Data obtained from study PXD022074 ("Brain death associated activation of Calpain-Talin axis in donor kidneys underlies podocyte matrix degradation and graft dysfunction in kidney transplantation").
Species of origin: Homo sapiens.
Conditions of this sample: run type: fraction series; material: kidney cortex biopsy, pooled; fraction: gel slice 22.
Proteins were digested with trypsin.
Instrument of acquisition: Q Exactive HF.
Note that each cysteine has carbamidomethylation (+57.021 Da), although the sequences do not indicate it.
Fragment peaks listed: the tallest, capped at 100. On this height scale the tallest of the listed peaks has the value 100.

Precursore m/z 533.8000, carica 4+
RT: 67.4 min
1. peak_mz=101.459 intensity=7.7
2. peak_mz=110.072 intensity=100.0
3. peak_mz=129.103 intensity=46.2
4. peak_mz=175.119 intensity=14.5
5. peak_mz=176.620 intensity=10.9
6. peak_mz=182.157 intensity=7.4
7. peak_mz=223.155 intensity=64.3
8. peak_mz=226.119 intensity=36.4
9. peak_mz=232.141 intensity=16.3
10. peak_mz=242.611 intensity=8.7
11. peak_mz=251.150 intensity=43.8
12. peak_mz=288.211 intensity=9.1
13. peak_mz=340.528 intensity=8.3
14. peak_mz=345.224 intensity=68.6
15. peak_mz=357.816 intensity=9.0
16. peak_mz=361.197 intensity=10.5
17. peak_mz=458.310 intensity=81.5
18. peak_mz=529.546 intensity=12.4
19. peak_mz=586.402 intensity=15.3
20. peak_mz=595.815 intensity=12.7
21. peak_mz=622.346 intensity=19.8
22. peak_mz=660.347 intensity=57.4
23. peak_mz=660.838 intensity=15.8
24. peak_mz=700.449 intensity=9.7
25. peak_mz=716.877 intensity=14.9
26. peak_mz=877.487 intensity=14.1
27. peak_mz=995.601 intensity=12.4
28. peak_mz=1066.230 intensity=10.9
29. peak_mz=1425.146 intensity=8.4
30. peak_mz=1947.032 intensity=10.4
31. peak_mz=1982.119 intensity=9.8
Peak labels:
m/z 110.07: imm. H
m/z 458.31: y(4)
m/z 345.22: y(3)
m/z 223.16: a(2)
m/z 660.35: b(11)²⁺
m/z 251.15: b(2)
m/z 232.14: y(2)
m/z 586.40: y(5)
m/z 716.88: b(12)²⁺
m/z 175.12: y(1)
m/z 877.49: y(15)²⁺
m/z 595.82: b(10)²⁺
m/z 529.55: prec-NH3⁴⁺
m/z 361.20: b(3)-H2O
m/z 700.45: y(6)
ID: HLQLAIRNDEELNKLLGR [90%]
Modified residues: none
Molecular formula: C92H158N30O28
Calculated monoisotopic mass: 2131.1862 Da
Precursor error: -7.2 ppm
Backbone bonds with an ion: 10 of 17
Precursor neutral mass: 2131.171 Da